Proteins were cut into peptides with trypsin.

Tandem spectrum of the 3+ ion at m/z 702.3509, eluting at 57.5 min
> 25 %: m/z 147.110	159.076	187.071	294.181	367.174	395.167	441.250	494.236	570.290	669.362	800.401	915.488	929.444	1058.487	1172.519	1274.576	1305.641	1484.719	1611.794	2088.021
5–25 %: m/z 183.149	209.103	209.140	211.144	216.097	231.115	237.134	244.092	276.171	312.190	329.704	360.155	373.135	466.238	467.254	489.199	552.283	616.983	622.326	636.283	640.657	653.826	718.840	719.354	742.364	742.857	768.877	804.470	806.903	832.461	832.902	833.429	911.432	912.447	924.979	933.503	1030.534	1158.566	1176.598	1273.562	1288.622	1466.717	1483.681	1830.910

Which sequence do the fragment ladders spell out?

The precursor has m/z 702.3509 and charge 3+, which gives a neutral mass of 2104.031 Da.

From a start of water plus a proton (19.018), the y ions read from the C-terminal end:
y1 147.110: +128.092 = K
y2 294.181: +147.071 = F
y3 441.250: +147.069 = F
y4 570.290: +129.040 = E
y5 669.362: +99.072 = V
y6 800.401: +131.039 = M
y7 929.444: +129.043 = E
y8 1058.487: +129.043 = E
y9 1172.519: +114.032 = N
y10 1273.562: +101.043 = T
y? 1611.794: +338.232 = a gap, left open
Interval from the last y ion to the full peptide (MH+): 493.24 = a gap, left open

We read the b series from the N-terminus, starting from a proton (1.007):
b? 187.071: +186.064 = a gap that could be W, or A + D, or E + G
b? 395.167: +208.096 = a gap that could be A + H
b? 494.236: +99.069 = V
b? 622.326: +128.090 = K
b? 832.461: +210.135 = a gap that could be L/I + P
b? 933.503: +101.042 = T
b? 1176.598: +243.095 = a gap that could be D + Q, or E + N, or G + W
b? 1305.641: +129.043 = E

These singly charged ions give only part of the sequence: <gap 186.064><gap 208.096>VK<gap 210.135>TNEEMVEFFK.

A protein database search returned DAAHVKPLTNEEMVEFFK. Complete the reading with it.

The gap of 186.064 is DA, calculated 186.064.
The gap of 208.096 is AH, calculated 208.096.
The gap of 210.135 is PL, calculated 210.137.
The peptide's calculated mass is 2104.030 Da.

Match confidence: firm, 99%
Annotation:
147.11,y1
159.08,a2
183.15,PL-28 internal
187.07,b2
209.10,AH internal
209.14,HV-28 internal
211.14,PL internal
216.10,TN internal
231.12,MV internal
237.13,HV internal
244.09,NE internal
276.17,y2-18
294.18,y2
312.19,PLT internal
360.16,EMV internal
367.17,a4
373.14,NEE internal
395.17,b4
441.25,y3
466.24,a5
467.25,b9(2+)
489.20,EEMV internal
494.24,b5
552.28,y4-18
570.29,y4
622.33,b6
669.36,y5
718.84,b13(2+)
742.36,y12(2+)
800.40,y6
804.47,a8
832.46,b8
832.90,b15(2+)
911.43,y7-18
915.49,b9-18
929.44,y7
933.50,b9
1030.53,b10-17
1058.49,y8
1172.52,y9
1176.60,b11
1273.56,y10
1274.58,y10 iso1
1288.62,b12-17
1305.64,b12
1611.79,y13
1830.91,y15-17